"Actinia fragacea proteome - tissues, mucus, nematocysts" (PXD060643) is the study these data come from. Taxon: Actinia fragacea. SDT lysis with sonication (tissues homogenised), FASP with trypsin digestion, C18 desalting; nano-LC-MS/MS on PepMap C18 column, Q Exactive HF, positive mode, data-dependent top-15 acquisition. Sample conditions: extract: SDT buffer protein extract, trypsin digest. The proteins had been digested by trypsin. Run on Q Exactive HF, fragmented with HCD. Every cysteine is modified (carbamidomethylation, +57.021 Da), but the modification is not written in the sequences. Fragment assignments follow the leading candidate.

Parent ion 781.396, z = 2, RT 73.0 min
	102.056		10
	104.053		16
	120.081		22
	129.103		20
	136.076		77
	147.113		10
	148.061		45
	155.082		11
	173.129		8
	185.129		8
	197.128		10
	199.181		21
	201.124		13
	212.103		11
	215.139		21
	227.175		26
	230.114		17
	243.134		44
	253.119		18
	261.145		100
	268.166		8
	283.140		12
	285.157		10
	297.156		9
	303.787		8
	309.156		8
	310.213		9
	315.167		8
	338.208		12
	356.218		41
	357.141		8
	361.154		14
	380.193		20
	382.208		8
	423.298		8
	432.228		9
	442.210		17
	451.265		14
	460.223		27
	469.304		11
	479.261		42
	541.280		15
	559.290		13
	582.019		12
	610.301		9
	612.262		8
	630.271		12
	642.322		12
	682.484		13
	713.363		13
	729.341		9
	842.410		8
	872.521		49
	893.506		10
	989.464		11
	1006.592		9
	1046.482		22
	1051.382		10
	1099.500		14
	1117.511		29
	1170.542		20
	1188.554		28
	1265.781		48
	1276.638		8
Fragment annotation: y1 +E 148.061 | y2 +L 261.145 | b3 +AGT 230.114 | b4 +M 361.154 | b5 +V 460.223 | b6 +V 559.290 | b10 989.464 | b11 +G 1046.482 | b12 +A 1117.511 | b13 +A 1188.554 | y2-H2O 243.134 | y3-H2O 356.218 | b3-H2O 212.103 | b5-H2O 442.210 | b6-H2O 541.280 | b7-H2O 642.322 | b8-H2O 713.363 | b9-H2O 842.410 | b12-H2O 1099.500 | b13-H2O 1170.542 | a5 432.228 | VT-CO internal 173.129 | AL internal 185.129 | LL-CO internal 199.181 | VT internal 201.124 | LL internal 227.175 | imm(E) 102.056 | imm(M) 104.053
Plausible peptides:
* AGTMVVTAEEGAALLE (prob. 99%)
PTMs: none
Chemical formula: C66H112N16O25S
Theoretical neutral mass: 1560.7705 Da
Share of listed intensity explained: 52%
Bonds covered: 10 of 15
From protein: HIV Tat-specific factor 1-like (LOC116301984, A0A6P8IJX9)
Observed mass: 1560.777 Da
Cleavage: one end was not made by the enzyme
Stretches of unproven order: A1-T3, T7-E10